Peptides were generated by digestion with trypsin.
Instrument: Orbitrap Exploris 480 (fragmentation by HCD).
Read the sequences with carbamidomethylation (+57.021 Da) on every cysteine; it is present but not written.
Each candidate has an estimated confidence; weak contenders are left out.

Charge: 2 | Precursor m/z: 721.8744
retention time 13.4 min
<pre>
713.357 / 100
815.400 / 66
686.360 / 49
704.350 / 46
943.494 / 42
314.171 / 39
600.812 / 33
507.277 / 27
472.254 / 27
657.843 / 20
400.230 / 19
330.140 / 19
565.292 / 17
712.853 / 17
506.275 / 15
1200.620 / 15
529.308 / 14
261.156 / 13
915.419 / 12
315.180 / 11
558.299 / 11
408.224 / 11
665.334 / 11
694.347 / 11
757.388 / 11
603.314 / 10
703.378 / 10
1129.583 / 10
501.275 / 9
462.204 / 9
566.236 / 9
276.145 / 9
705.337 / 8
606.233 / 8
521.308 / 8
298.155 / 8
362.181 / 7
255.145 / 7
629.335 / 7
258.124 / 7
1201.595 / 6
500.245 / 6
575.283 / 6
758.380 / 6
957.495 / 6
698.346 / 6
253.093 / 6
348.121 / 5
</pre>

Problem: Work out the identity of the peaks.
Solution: 400.23 -> y4; 501.28 -> y5 +T; 629.34 -> y6 +Q; 686.36 -> y7 +G; 815.40 -> y8 +E; 943.49 -> y9 +K; 472.25 -> y9 2+; 1129.58 -> y10 +W; 565.29 -> y10 2+; 1200.62 -> y11 +A; 600.81 -> y11 2+; 665.33 -> y12 2+ +E; 314.17 -> b3 +LEA; 500.25 -> b4 +W; 757.39 -> b6 +KE; 713.36 -> precursor-NH3 2+; 258.12 -> int. AW; 315.18 -> int. WK

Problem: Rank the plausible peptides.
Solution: LEAWKEGQTPGAR
Confidence in the match: 0.99

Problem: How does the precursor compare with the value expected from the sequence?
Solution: The calculated m/z comes out at 721.8730, for an error of +2.0 ppm.

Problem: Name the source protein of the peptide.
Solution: Deoxyribose-phosphate aldolase (deoC, A0A7Y4IIG1), residues 22 to 34.

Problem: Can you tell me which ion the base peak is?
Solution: The peak at m/z 713.357 comes from precursor-NH3 2+, that is, the whole peptide after loss of ammonia.

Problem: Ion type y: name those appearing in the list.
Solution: y4, y5, y6, y7, y8, y9, y10, y11 and y12.